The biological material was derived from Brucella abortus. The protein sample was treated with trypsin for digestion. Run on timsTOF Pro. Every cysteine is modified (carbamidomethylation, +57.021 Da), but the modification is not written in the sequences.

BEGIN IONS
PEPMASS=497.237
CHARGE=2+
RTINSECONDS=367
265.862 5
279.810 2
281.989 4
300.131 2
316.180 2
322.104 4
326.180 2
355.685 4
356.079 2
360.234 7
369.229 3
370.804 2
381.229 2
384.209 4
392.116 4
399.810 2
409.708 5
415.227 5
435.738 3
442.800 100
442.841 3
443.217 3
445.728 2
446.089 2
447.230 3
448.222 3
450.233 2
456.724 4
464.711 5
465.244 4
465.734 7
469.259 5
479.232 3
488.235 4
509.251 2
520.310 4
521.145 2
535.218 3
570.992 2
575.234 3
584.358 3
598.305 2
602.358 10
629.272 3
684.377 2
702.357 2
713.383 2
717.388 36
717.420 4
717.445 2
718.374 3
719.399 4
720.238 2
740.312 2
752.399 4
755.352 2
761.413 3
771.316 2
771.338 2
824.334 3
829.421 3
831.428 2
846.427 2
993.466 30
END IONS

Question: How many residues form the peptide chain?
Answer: Length: 8 residues.

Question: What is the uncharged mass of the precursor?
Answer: 992.459 Da, the result of (m/z minus 1.00728) times 2.

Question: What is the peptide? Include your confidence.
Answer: M[Oxidation]EDEIGKR - confident, 99%

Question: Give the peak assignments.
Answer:
360.23 y3
392.12 b3
488.24 prec-H2O²⁺
521.15 b4
602.36 y5
717.39 y6
755.35 b7-CH4SO
846.43 y7
993.47 prec